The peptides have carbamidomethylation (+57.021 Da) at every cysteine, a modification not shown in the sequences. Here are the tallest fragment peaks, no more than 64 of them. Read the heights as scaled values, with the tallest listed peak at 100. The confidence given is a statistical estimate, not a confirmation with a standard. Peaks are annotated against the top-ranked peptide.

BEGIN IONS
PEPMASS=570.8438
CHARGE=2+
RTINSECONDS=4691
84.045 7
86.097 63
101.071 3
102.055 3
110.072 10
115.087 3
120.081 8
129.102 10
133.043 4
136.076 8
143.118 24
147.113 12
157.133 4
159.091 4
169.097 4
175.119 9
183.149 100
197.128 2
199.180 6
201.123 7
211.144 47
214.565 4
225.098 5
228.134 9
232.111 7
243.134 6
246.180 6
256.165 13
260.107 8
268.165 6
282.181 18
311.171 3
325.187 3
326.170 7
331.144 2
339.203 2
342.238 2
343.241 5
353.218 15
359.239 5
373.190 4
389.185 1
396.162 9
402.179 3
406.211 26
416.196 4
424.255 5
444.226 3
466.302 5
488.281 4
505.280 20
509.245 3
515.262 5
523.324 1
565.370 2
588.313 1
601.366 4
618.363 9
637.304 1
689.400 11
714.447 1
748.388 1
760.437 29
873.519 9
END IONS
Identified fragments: {"y1": 147.11, "y2": 246.18, "y3": 406.21, "y4": 505.28, "y5": 618.36, "y6": 689.40, "y7": 760.44, "y8": 873.52, "b3": 268.17, "b6": 523.32, "y1-18": 129.10, "y3-17": 389.19, "a2": 143.12, "internal-LAA": 256.17, "internal-PLA": 282.18, "internal-PLAA": 353.22, "internal-IVC": 373.19, "internal-AIVC": 444.23, "internal-PLAAI": 466.30, "internal-PLAAIV": 565.37, "immonium L/I": 86.10, "immonium C(cam)": 133.04}
Best hit: GIPLAAIVCVK 0.99
Chemical formula: C52H93N13O13S | Bonds covered: 8 of 10 | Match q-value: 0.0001

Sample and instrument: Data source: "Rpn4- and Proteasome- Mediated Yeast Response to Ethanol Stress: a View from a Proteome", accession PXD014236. Species of origin: Saccharomyces cerevisiae. Sample conditions: medium: YPD. Enzyme: trypsin. Acquisition instrument: Q Exactive HF.